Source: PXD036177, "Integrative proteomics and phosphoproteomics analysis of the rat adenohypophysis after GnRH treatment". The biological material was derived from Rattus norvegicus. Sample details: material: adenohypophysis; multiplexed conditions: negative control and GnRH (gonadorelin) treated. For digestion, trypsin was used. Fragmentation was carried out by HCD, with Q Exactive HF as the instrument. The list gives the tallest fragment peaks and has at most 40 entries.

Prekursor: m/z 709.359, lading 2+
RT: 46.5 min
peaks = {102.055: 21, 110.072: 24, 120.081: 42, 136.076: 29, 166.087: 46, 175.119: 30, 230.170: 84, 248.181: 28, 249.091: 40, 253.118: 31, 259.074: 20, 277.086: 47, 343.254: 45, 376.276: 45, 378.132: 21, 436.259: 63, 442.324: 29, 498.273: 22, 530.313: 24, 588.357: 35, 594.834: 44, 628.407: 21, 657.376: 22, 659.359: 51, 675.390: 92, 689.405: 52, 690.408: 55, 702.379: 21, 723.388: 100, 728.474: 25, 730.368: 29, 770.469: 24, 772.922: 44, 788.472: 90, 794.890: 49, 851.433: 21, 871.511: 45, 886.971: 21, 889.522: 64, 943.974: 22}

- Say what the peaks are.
  166.087 = y1, 253.118 = y2, 343.254 = b1, 588.357 = b4, 675.390 = b5, 788.472 = b6, 889.522 = b7, 657.376 = b5-H2O, 770.469 = b6-H2O, 871.511 = b7-H2O, 378.132 = TM[Oxidation]E internal, 102.055 = imm. E, 120.081 = imm. F, 230.170 = intact tag

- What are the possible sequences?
  [TMT6plex]-LSASSLTM[Oxidation]ESF
Chance of being right: 99%

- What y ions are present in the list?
  y1 and y2.

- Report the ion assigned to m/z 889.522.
  m/z 889.522: b7, the first 7 residues (LSASSLT), charge 1+.

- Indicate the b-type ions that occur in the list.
  b1, b4, b5, b6 and b7.

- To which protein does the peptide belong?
  Heterogeneous nuclear ribonucleoprotein U (Hnrnpu, Q6IMY8), residues 280 to 290.